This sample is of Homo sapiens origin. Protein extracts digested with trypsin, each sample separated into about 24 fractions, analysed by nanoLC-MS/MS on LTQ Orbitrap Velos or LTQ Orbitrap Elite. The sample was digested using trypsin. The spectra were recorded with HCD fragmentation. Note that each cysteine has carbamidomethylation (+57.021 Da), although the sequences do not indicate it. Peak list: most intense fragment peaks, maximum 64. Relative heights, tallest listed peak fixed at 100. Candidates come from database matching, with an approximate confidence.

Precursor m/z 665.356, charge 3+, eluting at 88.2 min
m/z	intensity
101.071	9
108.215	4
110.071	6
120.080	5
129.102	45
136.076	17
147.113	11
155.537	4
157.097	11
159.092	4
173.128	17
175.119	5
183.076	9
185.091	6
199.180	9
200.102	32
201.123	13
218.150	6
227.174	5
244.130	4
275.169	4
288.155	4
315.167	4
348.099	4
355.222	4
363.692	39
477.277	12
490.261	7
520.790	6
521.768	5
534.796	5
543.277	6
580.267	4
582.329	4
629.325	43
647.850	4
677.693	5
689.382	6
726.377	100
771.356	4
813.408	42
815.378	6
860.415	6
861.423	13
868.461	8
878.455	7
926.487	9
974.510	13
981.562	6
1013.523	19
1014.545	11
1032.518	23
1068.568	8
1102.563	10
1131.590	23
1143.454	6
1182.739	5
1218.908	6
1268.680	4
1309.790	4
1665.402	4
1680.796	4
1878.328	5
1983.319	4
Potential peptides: {"KFVDKYSISLSPPEQQK": "99%"}
Backbone bonds with an ion: 9 of 16; Taxon: Homo sapiens; Measured neutral mass: 1993.046 Da; Stretches of unproven order: K1-D4, K5-S7, P13-Q15
Annotated peaks: 726.38 (y6) | 129.10 (y1-H2O) | 629.33 (y5) | 813.41 (y7) | 363.69 (y6++) | 1013.52 (y9) | 136.08 (imm(Y)) | 173.13 (int SI-CO) | 201.12 (int SI) | 147.11 (y1) | 157.10 (int SP-CO) | 926.49 (y8) | 101.07 (imm(Q)) | 1068.57 (b9) | 868.46 (b7) | 490.26 (b4) | 185.09 (int SP) | 120.08 (imm(F)) | 534.80 (b9++) | 582.33 (b10-H2O++) | 1268.68 (b11) | 275.17 (y2) | 288.16 (int SIS) | 315.17 (y5++) | 244.13 (int DK)